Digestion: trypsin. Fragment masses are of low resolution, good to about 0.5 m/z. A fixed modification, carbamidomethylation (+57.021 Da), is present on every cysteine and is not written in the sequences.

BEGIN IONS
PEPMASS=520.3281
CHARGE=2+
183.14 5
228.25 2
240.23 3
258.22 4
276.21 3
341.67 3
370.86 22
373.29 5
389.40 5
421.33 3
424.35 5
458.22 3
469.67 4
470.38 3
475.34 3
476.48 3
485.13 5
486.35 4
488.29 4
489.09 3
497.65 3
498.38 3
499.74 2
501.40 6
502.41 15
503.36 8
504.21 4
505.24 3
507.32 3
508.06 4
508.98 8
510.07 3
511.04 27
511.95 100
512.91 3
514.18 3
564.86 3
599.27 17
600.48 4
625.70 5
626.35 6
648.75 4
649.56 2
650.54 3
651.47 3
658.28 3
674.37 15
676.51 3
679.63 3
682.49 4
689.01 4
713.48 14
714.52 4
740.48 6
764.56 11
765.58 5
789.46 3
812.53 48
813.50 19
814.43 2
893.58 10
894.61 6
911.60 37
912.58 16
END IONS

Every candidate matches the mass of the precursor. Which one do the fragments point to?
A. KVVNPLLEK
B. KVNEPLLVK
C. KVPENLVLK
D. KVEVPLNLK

Option A.

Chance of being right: 0.99
Matched peaks: y2+ (276.21); y3+ (389.40); y4+ (502.41); y5+ (599.27); y6+ (713.48); y7+ (812.53); y8+ (911.60); b2+ (228.25); b6+ (651.47); b7+ (764.56); b8+ (893.58); y2-H2O+ (258.22); b4-NH3+ (424.35); y6+ M+1 (714.52); b7+ M+1 (765.58); y7+ M+1 (813.50); y8+ M+1 (912.58)